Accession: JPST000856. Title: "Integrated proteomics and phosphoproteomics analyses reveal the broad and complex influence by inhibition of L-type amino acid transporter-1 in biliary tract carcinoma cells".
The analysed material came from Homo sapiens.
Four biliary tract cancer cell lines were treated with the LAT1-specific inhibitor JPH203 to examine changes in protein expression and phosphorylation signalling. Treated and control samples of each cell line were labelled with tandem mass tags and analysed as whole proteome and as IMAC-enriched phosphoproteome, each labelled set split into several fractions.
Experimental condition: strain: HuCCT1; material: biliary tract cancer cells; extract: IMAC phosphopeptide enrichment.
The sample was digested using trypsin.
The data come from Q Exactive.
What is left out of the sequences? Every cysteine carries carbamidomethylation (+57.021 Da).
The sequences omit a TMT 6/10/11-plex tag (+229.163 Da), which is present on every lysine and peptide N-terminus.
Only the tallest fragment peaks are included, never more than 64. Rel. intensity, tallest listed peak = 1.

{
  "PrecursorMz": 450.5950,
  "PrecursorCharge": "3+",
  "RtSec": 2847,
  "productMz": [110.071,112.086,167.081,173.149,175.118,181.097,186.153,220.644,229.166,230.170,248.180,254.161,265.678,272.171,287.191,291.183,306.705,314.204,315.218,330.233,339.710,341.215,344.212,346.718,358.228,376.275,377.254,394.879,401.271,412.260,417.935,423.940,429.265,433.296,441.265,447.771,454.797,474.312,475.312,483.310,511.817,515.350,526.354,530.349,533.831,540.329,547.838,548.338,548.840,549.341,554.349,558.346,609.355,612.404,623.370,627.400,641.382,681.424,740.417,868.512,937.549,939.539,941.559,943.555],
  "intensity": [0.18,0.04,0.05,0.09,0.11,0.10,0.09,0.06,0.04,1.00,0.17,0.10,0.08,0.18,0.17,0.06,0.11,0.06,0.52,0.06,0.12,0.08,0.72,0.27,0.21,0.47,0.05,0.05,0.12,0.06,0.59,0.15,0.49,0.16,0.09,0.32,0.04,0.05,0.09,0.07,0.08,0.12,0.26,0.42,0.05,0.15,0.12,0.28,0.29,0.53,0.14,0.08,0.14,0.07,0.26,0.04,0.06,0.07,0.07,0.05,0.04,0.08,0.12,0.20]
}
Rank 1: GGPLS[Phospho]PRK (almost certain, 99%)
PTMs: phosphorylation on S5
Molecular formula: C51[13C]8H103N14[15N]2O17P
Calculated monoisotopic mass: 1348.7634 Da
Precursor error: -0.2 ppm
Explained intensity: 42%
Backbone bonds with an ion: 6 of 7
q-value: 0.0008
From protein: Trinucleotide repeat-containing gene 18 protein (TNRC18, O15417)
Species: Homo sapiens
Ions assigned: 230.17 (cleaved tag); 344.21 (b2); 417.94 (precursor-H3PO4+++); 315.22 (y3++); 376.28 (y1); 526.35 (a4); 623.37 (b5-H3PO4); 287.19 (b1); 554.35 (b4); 515.35 (y2-NH3); 306.71 (y3-NH3++); 441.27 (b3); 612.40 (y3-NH3); 483.31 (y7-H3PO4++); 454.80 (y6-H3PO4++); 112.09 (imm. R-NH3)